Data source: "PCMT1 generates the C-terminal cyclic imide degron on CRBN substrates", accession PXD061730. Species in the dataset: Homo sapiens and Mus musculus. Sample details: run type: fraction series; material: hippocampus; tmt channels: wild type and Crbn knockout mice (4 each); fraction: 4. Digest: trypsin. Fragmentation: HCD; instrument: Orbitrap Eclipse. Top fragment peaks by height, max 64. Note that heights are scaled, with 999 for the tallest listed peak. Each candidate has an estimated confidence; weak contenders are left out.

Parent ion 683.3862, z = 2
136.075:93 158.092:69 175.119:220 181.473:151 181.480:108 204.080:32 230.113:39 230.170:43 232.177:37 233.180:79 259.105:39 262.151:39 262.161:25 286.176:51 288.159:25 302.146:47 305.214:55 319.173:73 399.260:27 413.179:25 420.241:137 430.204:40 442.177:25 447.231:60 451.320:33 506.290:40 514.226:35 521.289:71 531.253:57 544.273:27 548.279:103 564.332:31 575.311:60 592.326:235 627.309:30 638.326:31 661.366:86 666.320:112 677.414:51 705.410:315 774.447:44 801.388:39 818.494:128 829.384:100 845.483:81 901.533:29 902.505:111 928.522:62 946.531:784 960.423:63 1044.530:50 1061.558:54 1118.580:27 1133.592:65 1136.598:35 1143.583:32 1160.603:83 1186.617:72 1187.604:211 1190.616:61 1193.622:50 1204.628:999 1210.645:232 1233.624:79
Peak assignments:
- y1, 175.119
- y2, 262.151
- y3, 319.173
- y4, 447.231
- y5, 548.279
- y6, 661.366
- y7, 774.447
- y8, 845.483
- y9, 946.531
- b1, 420.241
- b2, 521.289
- b3, 592.326
- b4, 705.410
- b5, 818.494
- y1-NH3, 158.092
- y3-NH3, 302.146
- y4-NH3, 430.204
- y5-NH3, 531.253
- y9-H2O, 928.522
- b6-H2O, 901.533
- a3, 564.332
- a4, 677.414
- int TQ, 230.113
- int TAL, 286.176
- int TALL, 399.260
- tag ion, 305.214
Likeliest peptide: [TMTpro]-DTALLTQGSR
Confidence in the match: 0.99
PTMs: a TMTpro tag on the N-terminus
Molecular formula: C51[13C]7H101N15[15N]2O20
Precursor error: -0.4 ppm
Bonds covered: 9 of 9
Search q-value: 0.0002
Organism: Mus musculus
Stretches of unproven order: none